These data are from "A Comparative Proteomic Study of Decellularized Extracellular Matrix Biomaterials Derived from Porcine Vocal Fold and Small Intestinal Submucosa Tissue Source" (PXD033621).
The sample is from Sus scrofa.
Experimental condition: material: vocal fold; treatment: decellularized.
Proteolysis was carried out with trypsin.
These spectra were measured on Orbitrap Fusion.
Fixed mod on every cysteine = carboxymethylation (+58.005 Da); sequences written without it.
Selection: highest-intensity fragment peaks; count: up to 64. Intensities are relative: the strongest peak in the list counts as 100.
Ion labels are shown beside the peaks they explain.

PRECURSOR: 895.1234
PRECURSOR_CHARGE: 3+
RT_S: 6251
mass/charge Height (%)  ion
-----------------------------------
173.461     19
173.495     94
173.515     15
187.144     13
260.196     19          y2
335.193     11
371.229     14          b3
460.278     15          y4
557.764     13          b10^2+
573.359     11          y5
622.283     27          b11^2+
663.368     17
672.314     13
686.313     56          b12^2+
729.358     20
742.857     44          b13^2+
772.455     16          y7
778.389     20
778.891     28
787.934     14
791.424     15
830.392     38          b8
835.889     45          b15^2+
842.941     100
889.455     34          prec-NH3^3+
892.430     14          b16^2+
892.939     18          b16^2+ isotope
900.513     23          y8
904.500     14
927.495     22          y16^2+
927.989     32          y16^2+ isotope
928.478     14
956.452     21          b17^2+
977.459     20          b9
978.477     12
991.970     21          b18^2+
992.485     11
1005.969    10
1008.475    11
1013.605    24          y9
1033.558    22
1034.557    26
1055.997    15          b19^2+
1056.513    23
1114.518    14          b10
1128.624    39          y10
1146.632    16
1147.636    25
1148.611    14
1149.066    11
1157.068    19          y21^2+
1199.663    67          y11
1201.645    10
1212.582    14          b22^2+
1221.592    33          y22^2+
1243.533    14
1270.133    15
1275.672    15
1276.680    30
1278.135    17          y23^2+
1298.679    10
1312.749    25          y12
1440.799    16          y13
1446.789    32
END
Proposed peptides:
* KLEGEASDFHEQIADLQAQIAELK: 99%
Calculated monoisotopic mass: 2682.3501 Da | Error: -0.6 ppm | Share of listed intensity explained: 52% | Bond coverage: 17 of 23 | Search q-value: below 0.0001 | Order not fixed by the main ion series: G4-D8, A21-E22, L23-K24
Likely interfering peptide: TLQGLEIELQSQLSTK (2+), giving 335.19 [y3], 663.37 [y6], 791.42 [y7], 1033.56 [y9], 1146.63 [y10], 1275.67 [y11]